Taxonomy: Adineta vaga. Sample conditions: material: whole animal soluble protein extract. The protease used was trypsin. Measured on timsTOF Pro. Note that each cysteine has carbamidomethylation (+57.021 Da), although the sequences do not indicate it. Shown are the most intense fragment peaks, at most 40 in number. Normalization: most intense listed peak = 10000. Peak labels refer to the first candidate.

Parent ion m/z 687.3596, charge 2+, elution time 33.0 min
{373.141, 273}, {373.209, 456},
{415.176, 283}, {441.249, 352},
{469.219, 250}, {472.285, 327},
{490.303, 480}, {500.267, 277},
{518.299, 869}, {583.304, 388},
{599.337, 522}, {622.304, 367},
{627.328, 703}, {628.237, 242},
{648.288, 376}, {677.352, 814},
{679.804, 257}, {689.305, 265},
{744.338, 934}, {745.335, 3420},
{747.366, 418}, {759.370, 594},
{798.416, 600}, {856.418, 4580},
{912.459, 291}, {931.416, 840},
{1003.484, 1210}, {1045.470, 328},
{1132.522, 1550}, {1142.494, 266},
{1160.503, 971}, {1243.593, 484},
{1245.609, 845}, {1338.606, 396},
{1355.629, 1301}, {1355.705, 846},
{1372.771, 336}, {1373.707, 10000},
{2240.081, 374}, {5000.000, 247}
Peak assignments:
759.370  y7+
856.418  y8+ +P
1003.484  y9+ +F
1132.522  y10+ +E
1245.609  y11+ +I
518.299  b4+
500.267  b9++
490.303  a4+
1373.707  prec+
Putative peptide: KIEFPAPSEEAR
Probability: 0.99
Lower-ranked matches: none
Elemental formula: C61H96N16O20
Mass error: +4.3 ppm
Intensity explained: 53%
Backbone bonds with an ion: 6 of 11
Measured neutral mass: 1372.705 Da
Stretches of unproven order: A6-E9, E10-R12
Further peaks fit a co-eluting peptide: VINNWPCNPEK, charge 2, m/z 685.83; its peaks: y3+ 373.209, b4+ 441.249, b5+ 627.328, y6+ 744.338